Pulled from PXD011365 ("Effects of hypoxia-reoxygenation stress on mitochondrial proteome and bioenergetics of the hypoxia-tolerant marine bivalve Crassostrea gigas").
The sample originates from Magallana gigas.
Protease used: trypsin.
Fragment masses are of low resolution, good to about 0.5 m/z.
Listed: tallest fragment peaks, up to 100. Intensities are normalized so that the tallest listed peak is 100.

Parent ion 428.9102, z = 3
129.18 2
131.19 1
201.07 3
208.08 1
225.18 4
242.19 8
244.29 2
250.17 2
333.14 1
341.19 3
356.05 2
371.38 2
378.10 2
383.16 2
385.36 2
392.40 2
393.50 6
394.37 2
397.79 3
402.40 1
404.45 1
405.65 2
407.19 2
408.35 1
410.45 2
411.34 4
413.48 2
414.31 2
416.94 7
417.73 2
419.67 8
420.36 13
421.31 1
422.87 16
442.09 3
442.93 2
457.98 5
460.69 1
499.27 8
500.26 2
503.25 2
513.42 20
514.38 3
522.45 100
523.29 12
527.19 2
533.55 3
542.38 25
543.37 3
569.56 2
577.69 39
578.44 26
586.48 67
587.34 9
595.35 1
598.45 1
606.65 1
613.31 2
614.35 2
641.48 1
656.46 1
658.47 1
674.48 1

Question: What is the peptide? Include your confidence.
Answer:
1. IQEESAKPVVGK (confidence 99%)

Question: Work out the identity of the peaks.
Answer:
y5: 499.27
y9++: 457.98
y10++: 522.45
y11++: 586.48
b2: 242.19
y10-H2O++: 513.42
b2-NH3: 225.18
y11-H2O++ or y11-NH3++: 577.69

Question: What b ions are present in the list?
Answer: b2.

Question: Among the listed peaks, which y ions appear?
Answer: y5, y9, y10 and y11.